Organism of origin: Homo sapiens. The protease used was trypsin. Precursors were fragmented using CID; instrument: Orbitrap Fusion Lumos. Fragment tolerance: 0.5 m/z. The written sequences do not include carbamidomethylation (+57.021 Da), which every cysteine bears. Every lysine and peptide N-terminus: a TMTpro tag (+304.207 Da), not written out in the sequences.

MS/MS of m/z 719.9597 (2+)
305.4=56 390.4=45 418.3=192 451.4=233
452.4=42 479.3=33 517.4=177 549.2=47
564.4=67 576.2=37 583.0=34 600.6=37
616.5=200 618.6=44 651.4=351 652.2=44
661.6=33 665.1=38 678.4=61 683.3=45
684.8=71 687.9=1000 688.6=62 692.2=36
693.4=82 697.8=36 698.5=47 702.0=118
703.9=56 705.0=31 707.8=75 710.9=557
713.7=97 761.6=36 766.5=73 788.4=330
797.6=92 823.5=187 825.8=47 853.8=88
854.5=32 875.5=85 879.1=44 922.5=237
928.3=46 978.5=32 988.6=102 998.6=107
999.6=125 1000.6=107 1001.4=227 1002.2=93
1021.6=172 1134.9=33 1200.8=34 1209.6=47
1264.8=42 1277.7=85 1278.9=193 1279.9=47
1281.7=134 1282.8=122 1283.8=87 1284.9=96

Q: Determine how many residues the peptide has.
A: 8 residues in total.

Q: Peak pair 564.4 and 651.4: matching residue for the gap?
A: A residue mass of 87.0, that of serine (S), matches the observed gap of 87.0.

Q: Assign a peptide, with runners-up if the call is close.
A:
1. LVVGDSLK | 99%

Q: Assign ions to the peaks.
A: 451.4: y1+, 564.4: y2+, 651.4: y3+, 766.5: y4+, 823.5: y5+, 922.5: y6+, 1021.6: y7+, 418.3: b1+, 517.4: b2+, 616.5: b3+, 788.4: b5+, 875.5: b6+, 988.6: b7+, 390.4: a1+, 710.9: parent-H2O++, 452.4: y1+ M+1, 652.2: y3+ M+1

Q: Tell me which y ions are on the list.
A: y1, y2, y3, y4, y5, y6 and y7.